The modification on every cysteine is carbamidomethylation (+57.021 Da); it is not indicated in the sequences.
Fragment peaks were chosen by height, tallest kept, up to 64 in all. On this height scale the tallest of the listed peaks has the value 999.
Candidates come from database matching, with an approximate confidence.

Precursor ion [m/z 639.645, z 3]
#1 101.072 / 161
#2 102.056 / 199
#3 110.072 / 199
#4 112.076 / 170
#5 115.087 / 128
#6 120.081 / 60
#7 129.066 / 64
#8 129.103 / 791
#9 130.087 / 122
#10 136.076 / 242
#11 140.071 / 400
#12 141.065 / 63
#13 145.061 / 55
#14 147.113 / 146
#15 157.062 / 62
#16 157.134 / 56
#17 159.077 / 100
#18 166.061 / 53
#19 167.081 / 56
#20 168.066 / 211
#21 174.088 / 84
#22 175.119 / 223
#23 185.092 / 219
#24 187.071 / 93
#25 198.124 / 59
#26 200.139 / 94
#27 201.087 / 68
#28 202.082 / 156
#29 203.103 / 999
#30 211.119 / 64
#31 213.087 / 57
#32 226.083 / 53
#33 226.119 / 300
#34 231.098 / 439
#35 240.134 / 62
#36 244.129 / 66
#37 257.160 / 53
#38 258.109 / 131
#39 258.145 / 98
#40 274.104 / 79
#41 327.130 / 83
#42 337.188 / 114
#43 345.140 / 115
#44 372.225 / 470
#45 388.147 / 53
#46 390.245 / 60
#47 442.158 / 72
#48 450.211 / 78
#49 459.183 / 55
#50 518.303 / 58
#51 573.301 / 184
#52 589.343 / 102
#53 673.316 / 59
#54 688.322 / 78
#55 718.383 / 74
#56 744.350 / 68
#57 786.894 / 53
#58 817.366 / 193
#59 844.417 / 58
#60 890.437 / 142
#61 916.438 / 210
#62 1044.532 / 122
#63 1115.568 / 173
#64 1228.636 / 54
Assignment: TENSGEALAKVEDSNPQK (confidence 0.99)
PTMs: none; Intensity explained: 54%; Bond coverage: 10 of 17; Source protein: Thymocyte nuclear protein 1 (THYN1, Q9P016); Location: 25-42; Precursor neutral mass: 1915.913 Da; Residues whose order the peaks leave open: T1-E2, S4-L8, S14-N15, P16-Q17
Fragment annotation: 203.103 -> a2, 129.103 -> y1-H2O, 372.225 -> y3, 231.098 -> b2, 916.438 -> y8, 102.056 -> imm(E), 817.366 -> y7, 573.301 -> y5, 1115.568 -> y10, 101.072 -> imm(Q), 147.113 -> y1, 258.109 -> internal-GEA, 130.087 -> y1-NH3, 1044.532 -> y9, 345.140 -> b3, 258.145 -> y2-NH3, 327.130 -> b3-H2O, 274.104 -> internal-SGE, 450.211 -> y8-NH3 2+, 688.322 -> y6, 213.087 -> b2-H2O, 257.160 -> y2-H2O, 786.894 -> y15 2+, 388.147 -> internal-ENSG

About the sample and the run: The specimen is from Homo sapiens. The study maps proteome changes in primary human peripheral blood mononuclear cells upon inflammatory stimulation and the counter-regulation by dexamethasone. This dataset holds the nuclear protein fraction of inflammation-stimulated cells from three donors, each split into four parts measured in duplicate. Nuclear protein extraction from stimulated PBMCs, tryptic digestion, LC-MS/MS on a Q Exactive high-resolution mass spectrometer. Sample details: material: peripheral blood mononuclear cells; treatment: inflammatory stimulation; extract: nuclear proteins; method: Q Exactive LC-MS/MS. The sample was digested using trypsin. Fragmentation method: HCD.